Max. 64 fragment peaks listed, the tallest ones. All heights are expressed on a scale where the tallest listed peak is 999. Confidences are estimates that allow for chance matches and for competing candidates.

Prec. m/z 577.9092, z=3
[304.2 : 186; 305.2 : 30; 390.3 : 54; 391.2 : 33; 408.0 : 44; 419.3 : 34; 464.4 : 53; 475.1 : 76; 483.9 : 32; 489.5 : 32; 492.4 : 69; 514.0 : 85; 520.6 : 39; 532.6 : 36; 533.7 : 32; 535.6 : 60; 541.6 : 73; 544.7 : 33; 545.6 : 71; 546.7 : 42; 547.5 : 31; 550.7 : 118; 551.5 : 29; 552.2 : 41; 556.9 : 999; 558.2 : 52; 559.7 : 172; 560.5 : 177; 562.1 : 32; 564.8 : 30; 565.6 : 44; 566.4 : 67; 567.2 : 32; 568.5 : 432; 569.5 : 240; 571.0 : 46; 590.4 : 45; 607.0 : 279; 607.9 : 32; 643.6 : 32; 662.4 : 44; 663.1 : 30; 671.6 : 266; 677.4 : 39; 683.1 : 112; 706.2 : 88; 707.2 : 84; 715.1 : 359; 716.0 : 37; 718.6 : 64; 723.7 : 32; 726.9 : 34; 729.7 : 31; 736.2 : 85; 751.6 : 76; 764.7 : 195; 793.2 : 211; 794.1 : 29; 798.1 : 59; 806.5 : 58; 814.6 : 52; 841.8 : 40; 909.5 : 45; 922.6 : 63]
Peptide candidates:
1. M[Oxidation]GGEEGEVLHEEDER	99%
Error: +0.2 ppm
Bond coverage: 8 of 14
From protein: histone acetyltransferase (SELMODRAFT_406065, D8R0K0)
Protein's organism: Selaginella moellendorffii
Neutral mass: 1730.706 Da
Order taken from the database: G6-E7, V8-E12, E14-R15
Fragment annotation:
715.1 b13^2+
607.0 y10^2+
671.6 y11^2+
793.2 y14^2+
764.7 y13^2+
304.2 y2
706.2 b7
514.0 y8^2+
736.2 y12^2+
419.3 y3

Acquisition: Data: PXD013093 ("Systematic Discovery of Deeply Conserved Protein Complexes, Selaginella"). The sample comes from Selaginella moellendorffii. Digest: trypsin. The spectra were recorded on Orbitrap Fusion Lumos. Fragment tolerance: 0.5 m/z.